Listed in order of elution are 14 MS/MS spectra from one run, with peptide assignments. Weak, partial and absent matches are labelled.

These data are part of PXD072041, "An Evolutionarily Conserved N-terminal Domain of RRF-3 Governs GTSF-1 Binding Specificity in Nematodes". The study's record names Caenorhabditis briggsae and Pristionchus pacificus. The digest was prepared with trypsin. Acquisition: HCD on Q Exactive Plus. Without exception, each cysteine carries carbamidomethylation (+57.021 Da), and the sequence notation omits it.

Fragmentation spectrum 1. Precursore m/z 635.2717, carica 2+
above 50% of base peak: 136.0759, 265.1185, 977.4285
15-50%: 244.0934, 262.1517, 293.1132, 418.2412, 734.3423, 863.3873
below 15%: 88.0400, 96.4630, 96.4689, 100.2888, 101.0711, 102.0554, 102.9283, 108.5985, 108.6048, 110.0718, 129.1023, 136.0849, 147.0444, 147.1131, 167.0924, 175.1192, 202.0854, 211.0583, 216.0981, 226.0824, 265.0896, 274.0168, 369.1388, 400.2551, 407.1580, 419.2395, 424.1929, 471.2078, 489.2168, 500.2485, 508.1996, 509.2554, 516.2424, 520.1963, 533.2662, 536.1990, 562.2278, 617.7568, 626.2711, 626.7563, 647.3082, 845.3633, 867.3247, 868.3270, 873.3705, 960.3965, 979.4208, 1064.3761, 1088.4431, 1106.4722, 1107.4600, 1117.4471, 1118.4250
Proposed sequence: YENESNN[Deamidated]GVSR
Probability correct: 0.99
Chemical formula: C50H76N16O23
Calculated monoisotopic mass: 1268.5269 Da
Cleavages seen: 9 of 10
Peak annotations: 175.1192: y1, 262.1517: y2, 418.2412: y4, 533.2662: y5, 647.3082: y6, 734.3423: y7, 863.3873: y8, 977.4285: y9, 489.2168: y9(2+), 1106.4722: y10, 293.1132: b2, 407.1580: b3, 536.1990: b4, 516.2424: y5-NH3, 960.3965: y9-NH3, 265.1185: a2, 626.2711: p-H2O(2+), 626.7563: p-NH3(2+), 216.0981: int(EN-CO), 226.0824: int(EN-H2O), 244.0934: int(EN), 102.0554: imm(E), 136.0759: imm(Y)

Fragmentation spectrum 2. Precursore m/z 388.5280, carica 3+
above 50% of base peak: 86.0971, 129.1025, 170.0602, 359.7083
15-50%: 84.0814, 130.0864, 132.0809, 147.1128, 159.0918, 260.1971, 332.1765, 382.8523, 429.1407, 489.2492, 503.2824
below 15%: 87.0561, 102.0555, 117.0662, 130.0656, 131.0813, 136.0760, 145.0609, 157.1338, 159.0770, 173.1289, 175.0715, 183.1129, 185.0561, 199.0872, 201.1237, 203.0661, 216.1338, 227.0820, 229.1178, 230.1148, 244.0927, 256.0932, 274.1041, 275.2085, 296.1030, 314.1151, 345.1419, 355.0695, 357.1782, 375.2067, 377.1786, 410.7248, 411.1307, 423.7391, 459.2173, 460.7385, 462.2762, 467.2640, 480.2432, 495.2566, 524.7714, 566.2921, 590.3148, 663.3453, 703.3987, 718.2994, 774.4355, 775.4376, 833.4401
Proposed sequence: WGSDSKNELK
Probability correct: 0.75
Could also be: something unlisted, 0.25
Peak annotations: 147.1128: y1, 260.1971: y2, 503.2824: y4, 359.7083: y6(2+), 833.4401: y7, 460.7385: y8(2+), 489.2492: y9(2+), 129.1025: y1-H2O, 130.0864: y1-NH3, 480.2432: y9-H2O(2+), 382.8523: p-NH3(3+), 117.0662: int(GS-CO), 145.0609: int(GS), 175.0715: int(SD-CO), 185.0561: int(SD-H2O), 203.0661: int(SD), 216.1338: int(SK), 244.0927: int(NE), 357.1782: int(NEL), 459.2173: int(SKNE), 84.0814: imm(K-NH3), 86.0971: imm(L/I), 87.0561: imm(N), 102.0555: imm(E), 159.0918: imm(W)

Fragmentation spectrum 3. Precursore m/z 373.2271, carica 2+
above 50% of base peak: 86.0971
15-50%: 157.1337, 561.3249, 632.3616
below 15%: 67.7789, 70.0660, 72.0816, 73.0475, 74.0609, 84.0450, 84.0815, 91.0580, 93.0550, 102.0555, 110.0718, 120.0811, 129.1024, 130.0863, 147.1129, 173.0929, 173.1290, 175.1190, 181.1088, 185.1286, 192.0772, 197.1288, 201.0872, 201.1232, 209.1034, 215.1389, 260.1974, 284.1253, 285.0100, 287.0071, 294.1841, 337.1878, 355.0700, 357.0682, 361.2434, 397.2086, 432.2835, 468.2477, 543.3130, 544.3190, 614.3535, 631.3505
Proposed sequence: IAETALK
Probability correct: 0.70
Could also be: LAEATLK, 0.05; LAEATIK, 0.05; something unlisted, 0.20
Peak annotations for the first candidate: 147.1129: y1, 260.1974: y2, 432.2835: y4, 561.3249: y5, 632.3616: y6, 185.1286: b2, 129.1024: y1-H2O, 130.0863: y1-NH3, 543.3130: y5-H2O, 614.3535: y6-H2O, 397.2086: b4-H2O, 468.2477: b5-H2O, 157.1337: a2, 173.0929: int(TA), 201.0872: int(AE), 74.0609: imm(T), 84.0450: imm(E-H2O), 84.0815: imm(K-NH3), 86.0971: imm(L/I), 102.0555: imm(E)

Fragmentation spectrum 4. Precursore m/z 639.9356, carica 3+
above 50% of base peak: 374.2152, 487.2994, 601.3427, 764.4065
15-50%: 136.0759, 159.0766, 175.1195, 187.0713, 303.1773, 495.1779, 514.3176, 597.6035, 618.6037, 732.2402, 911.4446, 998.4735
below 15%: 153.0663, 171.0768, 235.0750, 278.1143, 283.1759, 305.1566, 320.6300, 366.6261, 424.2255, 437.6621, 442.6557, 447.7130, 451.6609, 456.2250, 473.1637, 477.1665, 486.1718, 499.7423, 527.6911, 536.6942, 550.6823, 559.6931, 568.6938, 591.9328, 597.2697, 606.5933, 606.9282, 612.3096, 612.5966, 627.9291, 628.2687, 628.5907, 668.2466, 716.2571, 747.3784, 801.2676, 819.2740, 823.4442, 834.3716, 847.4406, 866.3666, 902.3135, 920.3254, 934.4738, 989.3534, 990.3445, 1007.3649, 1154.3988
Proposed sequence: DAGMHGM[Dioxidation]STSM[Oxidation]YNLAQR
Probability correct: 0.55
Could also be: DAGM[Dioxidation]HGMSTSM[Oxidation]YNLAQR, 0.30; something unlisted, 0.15
Peak annotations for the first candidate: 175.1195: y1, 303.1773: y2, 374.2152: y3, 487.2994: y4, 601.3427: y5, 764.4065: y6, 911.4446: y7, 456.2250: y7(2+), 998.4735: y8, 499.7423: y8(2+), 866.3666: y15(2+), 187.0713: b2, 732.2402: b7, 366.6261: b7(2+), 819.2740: b8, 920.3254: b9, 1007.3649: b10, 1154.3988: b11, 716.2571: b13(2+), 747.3784: y6-NH3, 847.4406: y7-CH4SO, 424.2255: y7-CH4SO(2+), 447.7130: y7-NH3(2+), 934.4738: y8-CH4SO, 834.3716: y15-CH4SO(2+), 801.2676: b8-H2O, 902.3135: b9-H2O, 451.6609: b9-H2O(2+), 989.3534: b10-H2O, 495.1779: b10-H2O(2+), 568.6938: b11-H2O(2+), 159.0766: a2, 618.6037: p-CH4SO(3+), 235.0750: int(SM[Oxidation]), 278.1143: int(YN), 136.0759: imm(Y)

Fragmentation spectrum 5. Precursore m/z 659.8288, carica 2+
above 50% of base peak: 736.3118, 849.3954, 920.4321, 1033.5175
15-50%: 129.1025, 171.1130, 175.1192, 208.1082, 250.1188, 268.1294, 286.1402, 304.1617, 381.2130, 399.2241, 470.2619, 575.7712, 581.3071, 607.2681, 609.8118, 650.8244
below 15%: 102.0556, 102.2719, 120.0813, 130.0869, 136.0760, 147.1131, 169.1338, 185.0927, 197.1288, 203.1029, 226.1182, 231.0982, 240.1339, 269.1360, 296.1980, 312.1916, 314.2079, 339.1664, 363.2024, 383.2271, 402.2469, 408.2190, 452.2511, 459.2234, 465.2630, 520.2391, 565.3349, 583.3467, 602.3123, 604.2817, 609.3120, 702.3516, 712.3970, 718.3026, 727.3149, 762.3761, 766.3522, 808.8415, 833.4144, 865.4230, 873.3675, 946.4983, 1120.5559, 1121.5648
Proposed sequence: [Acetyl]-DKLAIESSEER
Probability correct: 0.85
Could also be: something unlisted, 0.15
Chemical formula: C54H91N15O23
Calculated monoisotopic mass: 1317.6412 Da
Cleavages seen: 9 of 10
Peak annotations: 175.1192: y1, 304.1617: y2, 520.2391: y4, 607.2681: y5, 736.3118: y6, 849.3954: y7, 920.4321: y8, 1033.5175: y9, 581.3071: y10(2+), 286.1402: b2, 399.2241: b3, 470.2619: b4, 583.3467: b5, 718.3026: y6-H2O, 268.1294: b2-H2O, 381.2130: b3-H2O, 452.2511: b4-H2O, 565.3349: b5-H2O, 650.8244: p-H2O(2+), 102.0556: imm(E)

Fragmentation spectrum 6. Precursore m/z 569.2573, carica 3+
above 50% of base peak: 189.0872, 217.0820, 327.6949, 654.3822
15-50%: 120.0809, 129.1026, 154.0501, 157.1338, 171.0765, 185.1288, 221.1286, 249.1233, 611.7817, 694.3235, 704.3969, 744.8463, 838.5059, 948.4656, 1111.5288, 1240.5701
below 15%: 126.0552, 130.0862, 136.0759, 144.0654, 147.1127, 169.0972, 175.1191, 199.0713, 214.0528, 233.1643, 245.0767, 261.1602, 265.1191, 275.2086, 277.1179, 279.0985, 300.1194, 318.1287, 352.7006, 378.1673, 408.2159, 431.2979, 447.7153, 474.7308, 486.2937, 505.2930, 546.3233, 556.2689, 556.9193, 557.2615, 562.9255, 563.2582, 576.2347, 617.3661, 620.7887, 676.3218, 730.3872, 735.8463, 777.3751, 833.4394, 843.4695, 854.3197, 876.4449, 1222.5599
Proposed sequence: SETFEYDESADGVKK selected as M+1
Probability correct: 0.90
Chemical formula: C73H109N17O30
Calculated monoisotopic mass: 1703.7526 Da
Cleavages seen: 12 of 14
Peak annotations: 147.1127: y1, 275.2086: y2, 431.2979: y4, 546.3233: y5, 617.3661: y6, 704.3969: y7, 352.7006: y7(2+), 833.4394: y8, 948.4656: y9, 474.7308: y9(2+), 1111.5288: y10, 556.2689: y10(2+), 1240.5701: y11, 620.7887: y11(2+), 694.3235: y12(2+), 744.8463: y13(2+), 217.0820: b2, 318.1287: b3, 129.1026: y1-H2O, 130.0862: y1-NH3, 408.2159: y8-H2O(2+), 1222.5599: y11-H2O, 611.7817: y11-H2O(2+), 735.8463: y13-H2O(2+), 199.0713: b2-H2O, 300.1194: b3-H2O, 576.2347: b5-H2O, 854.3197: b7-H2O, 189.0872: a2, 562.9255: p-H2O(3+), 221.1286: int(TF-CO), 245.0767: int(DE), 249.1233: int(TF), 277.1179: int(FE), 279.0985: int(YD), 378.1673: int(ETF), 120.0809: imm(F), 136.0759: imm(Y), 563.2582: p-H2O(3+) 13C

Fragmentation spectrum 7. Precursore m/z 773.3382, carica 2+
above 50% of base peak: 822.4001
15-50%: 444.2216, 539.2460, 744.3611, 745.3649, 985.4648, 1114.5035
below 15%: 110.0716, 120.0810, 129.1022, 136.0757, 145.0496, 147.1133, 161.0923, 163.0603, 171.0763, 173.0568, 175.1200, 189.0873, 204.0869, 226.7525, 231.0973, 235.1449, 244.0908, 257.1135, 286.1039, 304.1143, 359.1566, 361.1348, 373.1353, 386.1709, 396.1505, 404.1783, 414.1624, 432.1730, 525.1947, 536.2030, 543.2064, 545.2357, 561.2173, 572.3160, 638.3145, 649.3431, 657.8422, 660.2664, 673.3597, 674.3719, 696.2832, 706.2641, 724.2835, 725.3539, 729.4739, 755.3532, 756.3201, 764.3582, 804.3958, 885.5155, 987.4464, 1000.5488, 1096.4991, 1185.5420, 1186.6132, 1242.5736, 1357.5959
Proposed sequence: TSDGAEYPSVSW[Dioxidation]SK
Probability correct: 0.85
Could also be: something unlisted, 0.15
Chemical formula: C66H96N16O27
Calculated monoisotopic mass: 1544.6631 Da
Cleavages seen: 10 of 13
Peak annotations: 147.1133: y1, 539.2460: y4, 638.3145: y5, 725.3539: y6, 822.4001: y7, 985.4648: y8, 1114.5035: y9, 1185.5420: y10, 1242.5736: y11, 1357.5959: y12, 189.0873: b2, 304.1143: b3, 361.1348: b4, 432.1730: b5, 561.2173: b6, 724.2835: b7, 129.1022: y1-H2O, 804.3958: y7-H2O, 1096.4991: y9-H2O, 171.0763: b2-H2O, 286.1039: b3-H2O, 414.1624: b5-H2O, 543.2064: b6-H2O, 706.2641: b7-H2O, 161.0923: a2, 404.1783: a5, 696.2832: a7, 173.0568: int(DG), 244.0908: int(DGA), 373.1353: int(DGAE), 136.0757: imm(Y)

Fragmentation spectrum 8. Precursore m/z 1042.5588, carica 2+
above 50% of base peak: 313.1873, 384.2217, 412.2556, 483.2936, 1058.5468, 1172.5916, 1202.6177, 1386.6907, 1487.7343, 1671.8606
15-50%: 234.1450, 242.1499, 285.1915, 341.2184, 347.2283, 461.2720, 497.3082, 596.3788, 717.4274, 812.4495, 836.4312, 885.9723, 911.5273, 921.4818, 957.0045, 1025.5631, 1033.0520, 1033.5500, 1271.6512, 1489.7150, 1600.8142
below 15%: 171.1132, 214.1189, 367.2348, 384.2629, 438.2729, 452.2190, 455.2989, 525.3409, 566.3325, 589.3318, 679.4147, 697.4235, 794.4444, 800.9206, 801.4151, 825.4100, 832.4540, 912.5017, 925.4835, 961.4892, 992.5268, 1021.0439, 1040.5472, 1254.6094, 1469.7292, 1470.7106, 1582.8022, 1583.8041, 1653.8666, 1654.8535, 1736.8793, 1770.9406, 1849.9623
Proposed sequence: VAAAVALTDVNPEDKQNLSK selected as M+1
Probability correct: 0.99
Chemical formula: C89H151N25O32
Calculated monoisotopic mass: 2082.0957 Da
Cleavages seen: 18 of 19
Peak annotations: 234.1450: y2, 347.2283: y3, 461.2720: y4, 589.3318: y5, 717.4274: y6, 832.4540: y7, 961.4892: y8, 1058.5468: y9, 1172.5916: y10, 1271.6512: y11, 1386.6907: y12, 1487.7343: y13, 1600.8142: y14, 800.9206: y14(2+), 1671.8606: y15, 836.4312: y15(2+), 1770.9406: y16, 885.9723: y16(2+), 921.4818: y17(2+), 957.0045: y18(2+), 992.5268: y19(2+), 171.1132: b2, 242.1499: b3, 313.1873: b4, 412.2556: b5, 483.2936: b6, 596.3788: b7, 697.4235: b8, 812.4495: b9, 911.5273: b10, 1025.5631: b11, 1736.8793: b17, 1849.9623: b18, 925.4835: b18(2+), 1040.5472: y9-H2O, 1469.7292: y13-H2O, 1470.7106: y13-NH3, 1582.8022: y14-H2O, 1583.8041: y14-NH3, 679.4147: b8-H2O, 794.4444: b9-H2O, 285.1915: a4, 384.2629: a5, 455.2989: a6, 1033.0520: p-H2O(2+), 1033.5500: p-NH3(2+), 214.1189: int(VN), 801.4151: y14(2+) 13C

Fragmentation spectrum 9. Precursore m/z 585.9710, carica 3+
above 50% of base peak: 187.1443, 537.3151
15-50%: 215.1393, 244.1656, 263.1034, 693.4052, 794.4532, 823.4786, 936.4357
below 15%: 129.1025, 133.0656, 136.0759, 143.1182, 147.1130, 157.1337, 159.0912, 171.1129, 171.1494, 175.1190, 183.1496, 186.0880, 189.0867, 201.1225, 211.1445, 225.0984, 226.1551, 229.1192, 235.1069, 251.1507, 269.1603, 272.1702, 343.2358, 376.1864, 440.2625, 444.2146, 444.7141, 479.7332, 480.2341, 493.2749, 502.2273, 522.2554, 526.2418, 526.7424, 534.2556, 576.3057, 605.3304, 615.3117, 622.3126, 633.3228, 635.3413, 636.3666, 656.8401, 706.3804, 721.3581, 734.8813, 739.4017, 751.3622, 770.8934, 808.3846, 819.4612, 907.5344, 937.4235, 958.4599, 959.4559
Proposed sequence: HLLEEEGQLAIYDPK selected as M+1
Probability correct: 0.99
Chemical formula: C79H123N19O26
Calculated monoisotopic mass: 1753.8887 Da
Cleavages seen: 10 of 14
Peak annotations: 147.1130: y1, 244.1656: y2, 522.2554: y4, 635.3413: y5, 706.3804: y6, 819.4612: y7, 251.1507: b2, 493.2749: b4, 751.3622: b6, 376.1864: b6(2+), 808.3846: b7, 936.4357: b8, 129.1025: y1-H2O, 226.1551: y2-H2O, 136.0759: imm(Y)

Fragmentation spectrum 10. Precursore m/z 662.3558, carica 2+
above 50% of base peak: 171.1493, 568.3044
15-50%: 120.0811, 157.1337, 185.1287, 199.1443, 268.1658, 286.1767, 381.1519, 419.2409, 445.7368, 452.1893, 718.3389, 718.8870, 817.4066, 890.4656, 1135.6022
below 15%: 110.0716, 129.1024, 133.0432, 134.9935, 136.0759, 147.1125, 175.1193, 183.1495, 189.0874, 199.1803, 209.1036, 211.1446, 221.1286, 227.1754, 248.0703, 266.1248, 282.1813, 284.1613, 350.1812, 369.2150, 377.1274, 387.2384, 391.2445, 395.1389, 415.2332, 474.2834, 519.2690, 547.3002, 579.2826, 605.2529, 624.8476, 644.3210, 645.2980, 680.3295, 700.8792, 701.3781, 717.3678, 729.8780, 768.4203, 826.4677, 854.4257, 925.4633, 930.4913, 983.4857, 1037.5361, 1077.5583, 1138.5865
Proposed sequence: AITFPLTGEM[Oxidation]VK selected as M+1
Probability correct: 0.99
Chemical formula: C60H99N13O18S
Calculated monoisotopic mass: 1321.6952 Da
Cleavages seen: 7 of 11
Peak annotations: 147.1125: y1, 579.2826: y5, 680.3295: y6, 890.4656: y8, 445.7368: y8(2+), 1037.5361: y9, 519.2690: y9(2+), 1138.5865: y10, 185.1287: b2, 286.1767: b3, 930.4913: b9, 129.1024: y1-H2O, 826.4677: y8-CH4SO, 268.1658: b3-H2O, 415.2332: b4-H2O, 157.1337: a2, 369.2150: int(PLTG), 120.0811: imm(F)

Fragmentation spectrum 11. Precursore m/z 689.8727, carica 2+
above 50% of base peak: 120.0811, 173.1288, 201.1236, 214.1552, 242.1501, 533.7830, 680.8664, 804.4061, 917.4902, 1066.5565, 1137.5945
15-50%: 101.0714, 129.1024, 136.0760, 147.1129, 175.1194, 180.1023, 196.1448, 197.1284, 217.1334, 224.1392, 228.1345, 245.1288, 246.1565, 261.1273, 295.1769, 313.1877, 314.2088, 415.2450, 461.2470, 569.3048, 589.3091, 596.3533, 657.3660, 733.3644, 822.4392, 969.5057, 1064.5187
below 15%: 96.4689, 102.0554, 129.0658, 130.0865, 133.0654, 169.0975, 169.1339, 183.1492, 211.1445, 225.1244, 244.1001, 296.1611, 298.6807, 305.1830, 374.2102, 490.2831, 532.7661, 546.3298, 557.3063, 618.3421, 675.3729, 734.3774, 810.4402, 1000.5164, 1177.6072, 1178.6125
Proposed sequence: TVLM[Oxidation]LADQMIAR selected as M+1
Probability correct: 0.90
Chemical formula: C58H104N16O18S2
Calculated monoisotopic mass: 1376.7156 Da
Cleavages seen: 9 of 11
Peak annotations: 175.1194: y1, 246.1565: y2, 490.2831: y4, 618.3421: y5, 733.3644: y6, 804.4061: y7, 917.4902: y8, 1064.5187: y9, 532.7661: y9(2+), 1177.6072: y10, 589.3091: y10(2+), 201.1236: b2, 314.2088: b3, 461.2470: b4, 557.3063: y10-CH4SO(2+), 173.1288: a2, 657.3660: p-CH4SO(2+), 374.2102: int(LM[Oxidation]L), 101.0714: imm(Q), 1178.6125: y10 13C

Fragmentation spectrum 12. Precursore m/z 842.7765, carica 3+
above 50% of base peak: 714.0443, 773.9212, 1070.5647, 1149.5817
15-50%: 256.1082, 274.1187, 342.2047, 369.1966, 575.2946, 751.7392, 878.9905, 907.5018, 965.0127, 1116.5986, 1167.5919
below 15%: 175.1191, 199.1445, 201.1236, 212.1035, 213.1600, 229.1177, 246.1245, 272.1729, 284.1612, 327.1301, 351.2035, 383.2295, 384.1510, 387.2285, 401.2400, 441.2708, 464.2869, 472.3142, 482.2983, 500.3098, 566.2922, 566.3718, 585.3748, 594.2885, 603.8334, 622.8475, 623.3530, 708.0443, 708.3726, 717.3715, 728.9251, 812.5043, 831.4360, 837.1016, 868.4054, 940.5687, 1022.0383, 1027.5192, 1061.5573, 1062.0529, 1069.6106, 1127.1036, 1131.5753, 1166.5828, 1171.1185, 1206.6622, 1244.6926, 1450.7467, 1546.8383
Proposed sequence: WSLPNN[Deamidated]GPLPSGVHEQGGILSIPR
Probability correct: 0.98
Chemical formula: C113H176N32O34
Calculated monoisotopic mass: 2525.3027 Da
Cleavages seen: 14 of 23
Peak annotations: 175.1191: y1, 272.1729: y2, 585.3748: y5, 812.5043: y8, 940.5687: y9, 1069.6106: y10, 1206.6622: y11, 603.8334: y11(2+), 1546.8383: y15, 773.9212: y15(2+), 878.9905: y17(2+), 907.5018: y18(2+), 965.0127: y19(2+), 1022.0383: y20(2+), 1070.5647: y21(2+), 714.0443: y21(3+), 1127.1036: y22(2+), 751.7392: y22(3+), 274.1187: b2, 1061.5573: y21-H2O(2+), 1062.0529: y21-NH3(2+), 256.1082: b2-H2O, 369.1966: b3-H2O, 1167.5919: b23-H2O(2+), 246.1245: a2, 837.1016: p-NH3(3+), 201.1236: int(SL), 212.1035: int(PN), 327.1301: int(PNN[Deamidated]), 384.1510: int(PNN[Deamidated]G), 594.2885: int(PNN[Deamidated]GPL)

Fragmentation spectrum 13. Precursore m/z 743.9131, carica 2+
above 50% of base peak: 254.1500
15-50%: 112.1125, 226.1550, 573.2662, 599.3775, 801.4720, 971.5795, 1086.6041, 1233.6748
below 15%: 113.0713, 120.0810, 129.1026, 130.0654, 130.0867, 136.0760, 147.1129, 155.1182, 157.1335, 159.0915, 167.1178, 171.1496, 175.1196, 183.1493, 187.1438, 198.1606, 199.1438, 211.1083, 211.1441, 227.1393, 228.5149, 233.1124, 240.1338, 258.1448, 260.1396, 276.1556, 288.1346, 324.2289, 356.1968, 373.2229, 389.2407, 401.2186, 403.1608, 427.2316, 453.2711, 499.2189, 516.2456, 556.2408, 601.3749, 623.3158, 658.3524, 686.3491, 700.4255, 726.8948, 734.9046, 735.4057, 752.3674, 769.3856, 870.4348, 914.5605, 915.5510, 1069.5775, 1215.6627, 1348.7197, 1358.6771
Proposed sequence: [Delta:H(2)C(2)]-INFDGLTTPLLEK
Probability correct: 0.80
Could also be: something unlisted, 0.20
Peak annotations: 147.1129: y1, 276.1556: y2, 389.2407: y3, 599.3775: y5, 700.4255: y6, 801.4720: y7, 914.5605: y8, 971.5795: y9, 1086.6041: y10, 1233.6748: y11, 254.1500: b2, 401.2186: b3, 516.2456: b4, 573.2662: b5, 686.3491: b6, 129.1026: y1-H2O, 130.0867: y1-NH3, 258.1448: y2-H2O, 1069.5775: y10-NH3, 1215.6627: y11-H2O, 499.2189: b4-NH3, 556.2408: b5-NH3, 769.3856: b7-H2O, 870.4348: b8-H2O, 112.1125: a1, 226.1550: a2, 373.2229: a3, 658.3524: a6, 734.9046: p-H2O(2+), 735.4057: p-NH3(2+), 183.1493: int(PL-CO), 211.1441: int(PL), 324.2289: int(PLL), 453.2711: int(PLLE), 120.0810: imm(F)

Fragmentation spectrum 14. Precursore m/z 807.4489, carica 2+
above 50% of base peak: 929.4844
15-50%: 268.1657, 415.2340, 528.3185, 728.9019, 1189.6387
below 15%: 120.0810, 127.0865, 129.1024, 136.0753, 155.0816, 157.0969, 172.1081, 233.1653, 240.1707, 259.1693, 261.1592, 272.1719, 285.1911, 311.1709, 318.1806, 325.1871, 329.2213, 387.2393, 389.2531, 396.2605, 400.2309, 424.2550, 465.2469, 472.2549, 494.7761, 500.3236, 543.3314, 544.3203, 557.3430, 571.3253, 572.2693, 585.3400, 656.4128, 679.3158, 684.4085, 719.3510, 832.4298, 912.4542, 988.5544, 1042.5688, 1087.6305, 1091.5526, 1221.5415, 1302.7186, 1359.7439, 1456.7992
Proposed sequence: GVPGIFIPIFGDQPR selected as M+1
Probability correct: 0.50
Could also be: GVPGLFIPLFGDQPR selected as M+1, 0.50
Peak annotations for the first candidate: 272.1719: y2, 400.2309: y3, 719.3510: y6, 832.4298: y7, 929.4844: y8, 465.2469: y8(2+), 1042.5688: y9, 1189.6387: y10, 1302.7186: y11, 1359.7439: y12, 1456.7992: y13, 728.9019: y13(2+), 157.0969: b2, 311.1709: b4, 424.2550: b5, 571.3253: b6, 684.4085: b7, 912.4542: y8-NH3, 129.1024: a2, 396.2605: a5, 543.3314: a6, 656.4128: a7, 127.0865: int(PG-CO), 155.0816: int(PG), 233.1653: int(IF-CO), 261.1592: int(IF), 268.1657: int(PGI), 318.1806: int(GIF), 415.2340: int(PGIF), 528.3185: int(PGIFI), 120.0810: imm(F)